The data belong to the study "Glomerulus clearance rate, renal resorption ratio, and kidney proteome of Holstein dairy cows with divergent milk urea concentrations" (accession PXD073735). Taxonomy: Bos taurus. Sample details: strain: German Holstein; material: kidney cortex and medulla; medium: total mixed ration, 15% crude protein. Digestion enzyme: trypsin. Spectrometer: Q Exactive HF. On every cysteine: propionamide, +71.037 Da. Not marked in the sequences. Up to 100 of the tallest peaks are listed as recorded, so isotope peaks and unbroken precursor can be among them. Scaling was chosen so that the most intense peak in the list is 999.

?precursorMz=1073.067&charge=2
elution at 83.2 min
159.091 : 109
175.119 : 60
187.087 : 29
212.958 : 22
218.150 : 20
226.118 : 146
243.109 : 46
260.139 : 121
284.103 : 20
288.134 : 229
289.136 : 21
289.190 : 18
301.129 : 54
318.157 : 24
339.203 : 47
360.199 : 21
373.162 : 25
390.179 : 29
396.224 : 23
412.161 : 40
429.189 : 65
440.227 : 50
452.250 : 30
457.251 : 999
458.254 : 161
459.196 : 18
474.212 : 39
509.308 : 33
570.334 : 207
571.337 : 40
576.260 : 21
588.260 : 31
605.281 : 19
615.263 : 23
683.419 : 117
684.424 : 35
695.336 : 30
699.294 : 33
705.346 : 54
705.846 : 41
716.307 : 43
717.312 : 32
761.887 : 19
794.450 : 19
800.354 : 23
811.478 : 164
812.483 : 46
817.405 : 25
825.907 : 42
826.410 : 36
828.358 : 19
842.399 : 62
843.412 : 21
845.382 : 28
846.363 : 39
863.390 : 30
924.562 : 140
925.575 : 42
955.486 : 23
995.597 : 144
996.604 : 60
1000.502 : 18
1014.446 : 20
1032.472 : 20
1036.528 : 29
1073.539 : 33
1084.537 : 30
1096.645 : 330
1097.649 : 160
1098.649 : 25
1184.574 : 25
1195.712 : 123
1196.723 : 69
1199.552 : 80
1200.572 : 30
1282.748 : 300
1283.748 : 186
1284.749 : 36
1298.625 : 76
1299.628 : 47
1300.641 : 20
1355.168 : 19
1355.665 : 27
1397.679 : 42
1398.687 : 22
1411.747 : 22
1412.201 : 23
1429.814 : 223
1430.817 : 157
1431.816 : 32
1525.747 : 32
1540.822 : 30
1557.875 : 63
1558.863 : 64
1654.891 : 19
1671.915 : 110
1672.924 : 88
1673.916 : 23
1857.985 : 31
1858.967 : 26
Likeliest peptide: TWWNQFSVTALQLLPANR (99%)
Explained intensity: 75%
From protein: Synaptic vesicle membrane protein VAT-1 homolog (VAT1, F1MUP9)
Residues: 313-330
Stretches of unproven order: T1-W2, A16-N17
Ion assignments:
mz,ion
175.119,y1
360.199,y3
457.251,y4
570.334,y5
683.419,y6
811.478,y7
924.562,y8
995.597,y9
1096.645,y10
1195.712,y11
1282.748,y12
1429.814,y13
1557.875,y14
1671.915,y15
1857.985,y16
288.134,b2
474.212,b3
588.260,b4
716.307,b5
863.390,b6
440.227,y4-NH3
794.450,y7-NH3
1654.891,y15-NH3
699.294,b5-NH3
846.363,b6-NH3
260.139,a2
243.109,NQ internal
301.129,WN internal
390.179,NQF internal
396.224,LPAN internal
429.189,WNQ internal
615.263,WWNQ internal
159.091,immonium W
289.136,b2 iso1
458.254,y4 iso1
571.337,y5 iso1
684.424,y6 iso1
717.312,b5 iso1
812.483,y7 iso1
996.604,y9 iso1
1097.649,y10 iso1
1098.649,y10 iso2
1196.723,y11 iso1
1283.748,y12 iso1
1284.749,y12 iso2
1430.817,y13 iso1
1431.816,y13 iso2
1672.924,y15 iso1
1673.916,y15 iso2